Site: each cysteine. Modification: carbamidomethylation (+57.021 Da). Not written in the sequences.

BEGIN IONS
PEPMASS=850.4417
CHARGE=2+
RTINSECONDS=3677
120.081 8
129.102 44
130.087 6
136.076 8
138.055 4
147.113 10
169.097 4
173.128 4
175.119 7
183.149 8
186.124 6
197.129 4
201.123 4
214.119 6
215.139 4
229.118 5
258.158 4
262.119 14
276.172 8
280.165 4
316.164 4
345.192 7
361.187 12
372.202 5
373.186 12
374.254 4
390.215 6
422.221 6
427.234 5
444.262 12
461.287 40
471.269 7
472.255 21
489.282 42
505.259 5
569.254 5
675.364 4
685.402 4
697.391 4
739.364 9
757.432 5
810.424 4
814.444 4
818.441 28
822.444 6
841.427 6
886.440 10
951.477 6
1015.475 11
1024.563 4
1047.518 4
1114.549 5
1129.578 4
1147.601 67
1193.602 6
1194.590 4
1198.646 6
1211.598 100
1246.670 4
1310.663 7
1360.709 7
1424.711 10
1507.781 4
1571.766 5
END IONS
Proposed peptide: KFNVPVEFGLM[+15.9949]SSTK
Certainty: 99%
PTMs: oxidation on M11
Calculated monoisotopic mass: 1698.8651 Da
Error: +2.2 ppm
Backbone bonds with an ion: 11 of 14
Identified fragments: y11+ 1211.598 | y11-CH4SO+ 1147.601 | y1-H2O+ 129.102 | b4+ 489.282 | a4+ 461.287 | parent-CH4SO++ 818.441 | b4-NH3+ 472.255 | FN internal 262.119 | b3-NH3+ 373.186 | FNV internal 361.187 | y9+ 1015.475 | y8+ 886.440 | y1+ 147.113 | y13+ 1424.711 | y7+ 739.364 | b2+ 276.172 | imm. F 120.081 | b4-H2O+ 471.269 | y13-CH4SO+ 1360.709 | y12+ 1310.663 | y1-NH3+ 130.087 | b3+ 390.215 | NV internal 214.119 | y9-CH4SO+ 951.477 | NV-CO internal 186.124 | y11-H2O+ 1193.602 | parent-H2O++ 841.427 | y4+ 422.221 | y14+ 1571.766 | y5+ 569.254 | y10+ 1114.549 | y5-CH4SO+ 505.259 | b3-H2O+ 372.202 | VE internal 229.118 | b2-H2O+ 258.158 | VE-CO internal 201.123 | b6+ 685.402 | y7-CH4SO+ 675.364 | VP internal 197.129 | b7+ 814.444 | y14-CH4SO+ 1507.781 | y12-CH4SO+ 1246.670

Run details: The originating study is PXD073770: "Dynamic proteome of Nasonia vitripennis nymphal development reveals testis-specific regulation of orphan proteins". The sample under study is from Nasonia vitripennis. Enzyme used for proteolysis: trypsin. Measured on Q Exactive HF.